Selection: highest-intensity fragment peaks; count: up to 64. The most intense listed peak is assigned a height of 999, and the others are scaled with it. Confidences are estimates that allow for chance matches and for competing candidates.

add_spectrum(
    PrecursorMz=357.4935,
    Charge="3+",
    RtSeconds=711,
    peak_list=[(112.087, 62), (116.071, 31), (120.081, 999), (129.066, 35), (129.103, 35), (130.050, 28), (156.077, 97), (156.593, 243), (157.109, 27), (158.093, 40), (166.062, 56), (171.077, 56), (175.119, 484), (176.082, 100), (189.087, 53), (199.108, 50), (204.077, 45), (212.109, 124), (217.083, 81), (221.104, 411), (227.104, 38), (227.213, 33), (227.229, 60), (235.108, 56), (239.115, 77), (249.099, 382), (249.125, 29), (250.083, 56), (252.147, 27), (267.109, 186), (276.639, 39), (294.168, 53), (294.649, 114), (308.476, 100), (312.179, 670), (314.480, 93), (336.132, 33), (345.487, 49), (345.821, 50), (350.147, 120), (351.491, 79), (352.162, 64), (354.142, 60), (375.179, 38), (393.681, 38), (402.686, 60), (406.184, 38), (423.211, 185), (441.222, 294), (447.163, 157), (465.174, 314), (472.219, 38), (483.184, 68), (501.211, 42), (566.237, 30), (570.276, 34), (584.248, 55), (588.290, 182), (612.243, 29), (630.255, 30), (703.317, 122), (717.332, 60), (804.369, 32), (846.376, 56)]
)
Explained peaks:
y1 +R 175.119
y2 +H 312.179
y2²⁺ 156.593
y3 +E 441.222
y4 +F 588.290
y4²⁺ 294.649
y5 +D 703.317
y5²⁺ 352.162
y6 +T 804.369
y6²⁺ 402.686
y7³⁺ +H 314.480
b2 +EH 267.109
b4 +TD 483.184
b5 +F 630.255
y1-H2O 157.109
y1-NH3 158.093
y2-H2O 294.168
y3-H2O 423.211
y3-H2O²⁺ 212.109
y4-H2O 570.276
y6-H2O²⁺ 393.681
b2-H2O 249.099
b3-H2O 350.147
b4-H2O 465.174
b5-H2O 612.243
a2 239.115
parent-H2O³⁺ 351.491
TD-CO internal 189.087
TD internal 217.083
HTD-H2O internal 336.132
HTD internal 354.142
HTDF internal 501.211
R-NH3 immonium 112.087
F immonium 120.081
Possible peptides:
1. EHTDFEHR (confidence 99%)
Modified residues: none
Monoisotopic mass: 1069.4577 Da
Explained intensity: 74%
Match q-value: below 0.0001
Protein match: ATP-dependent 6-phosphofructokinase (pfklb, A0A0R4ID68)
Residues: 726-733
Species: Danio rerio
Measured neutral mass: 1069.459 Da
Residues whose order the peaks leave open: none

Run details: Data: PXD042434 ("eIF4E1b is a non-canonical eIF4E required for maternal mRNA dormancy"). Species of origin: Danio rerio. Peptides were generated by digestion with trypsin. Fragmentation was done with HCD.